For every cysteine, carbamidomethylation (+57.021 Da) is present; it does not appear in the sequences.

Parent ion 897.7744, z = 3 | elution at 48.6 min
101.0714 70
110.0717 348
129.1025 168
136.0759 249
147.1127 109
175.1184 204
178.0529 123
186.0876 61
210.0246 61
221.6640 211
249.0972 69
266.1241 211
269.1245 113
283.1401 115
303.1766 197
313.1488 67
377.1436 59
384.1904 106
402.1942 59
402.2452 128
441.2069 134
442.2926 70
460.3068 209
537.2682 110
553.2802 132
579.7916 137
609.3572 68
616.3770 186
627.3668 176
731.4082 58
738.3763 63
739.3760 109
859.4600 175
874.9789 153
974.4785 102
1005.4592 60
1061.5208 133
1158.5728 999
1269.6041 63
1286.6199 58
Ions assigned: 101.0714: Q immonium; 136.0759: Y immonium; 175.1184: y_1; 186.0876: int. AN; 283.1401: int. PAN; 303.1766: y_2; 313.1488: int. QPS; 377.1436: b_4-H2O; 402.2452: y_3; 441.2069: int. PANSA; 579.7916: y_10++; 616.3770: y_5; 731.4082: y_6; 859.4600: y_7; 974.4785: y_8; 1005.4592: b_11; 1061.5208: y_9; 1158.5728: y_10; 1269.6041: y_11-NH3; 1286.6199: y_11
Best candidate: YSGSVAPANSALGQTQPSDQDTLVQR selected as M+1, high, 90%
Modified residues: none
Formula: C112H180N34O43
Calculated mass: 2689.2944 Da
Protein match: PDZ and LIM domain protein 5 (PDLIM5, Q96HC4)
Position in protein: 382-407
Taxon: Homo sapiens

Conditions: The sample was taken from Homo sapiens. These are HCD spectra.